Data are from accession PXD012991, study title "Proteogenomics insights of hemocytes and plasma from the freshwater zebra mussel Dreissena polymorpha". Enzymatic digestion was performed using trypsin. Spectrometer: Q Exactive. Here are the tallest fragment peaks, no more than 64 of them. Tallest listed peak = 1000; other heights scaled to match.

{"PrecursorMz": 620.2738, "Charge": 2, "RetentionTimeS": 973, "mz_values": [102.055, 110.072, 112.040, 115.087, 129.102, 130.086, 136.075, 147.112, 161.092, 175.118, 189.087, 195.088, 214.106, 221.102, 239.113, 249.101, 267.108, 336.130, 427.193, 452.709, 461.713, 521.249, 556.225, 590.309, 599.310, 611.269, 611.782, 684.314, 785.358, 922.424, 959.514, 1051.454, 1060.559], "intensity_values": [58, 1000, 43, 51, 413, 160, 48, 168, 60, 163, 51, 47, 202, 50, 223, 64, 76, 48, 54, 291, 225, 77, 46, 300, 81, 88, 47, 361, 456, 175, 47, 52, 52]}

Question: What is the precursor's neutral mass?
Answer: 1238.533 Da, i.e. (m/z − 1.00728) × 2.

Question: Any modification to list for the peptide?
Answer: No.

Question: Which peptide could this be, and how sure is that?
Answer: TSEHTYQMSR (almost certain, 99%)

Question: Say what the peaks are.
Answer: {"H immonium": 110.072, "y6": 785.358, "y5": 684.314, "y7-H2O++": 452.709, "y7++": 461.713, "internal-HT": 239.113, "y7": 922.424, "y1": 175.118, "precursor-H2O++": 611.269, "y4": 521.249, "internal-EH": 267.108, "a2": 161.092, "E immonium": 102.055, "y8": 1051.454, "b2": 189.087, "internal-HT-H2O": 221.102, "Y immonium": 136.075}

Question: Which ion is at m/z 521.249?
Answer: The annotation at m/z 521.249 is y4, which stands for the last 4 residues (QMSR), charge 1+.

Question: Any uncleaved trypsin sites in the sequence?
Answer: Count: 0.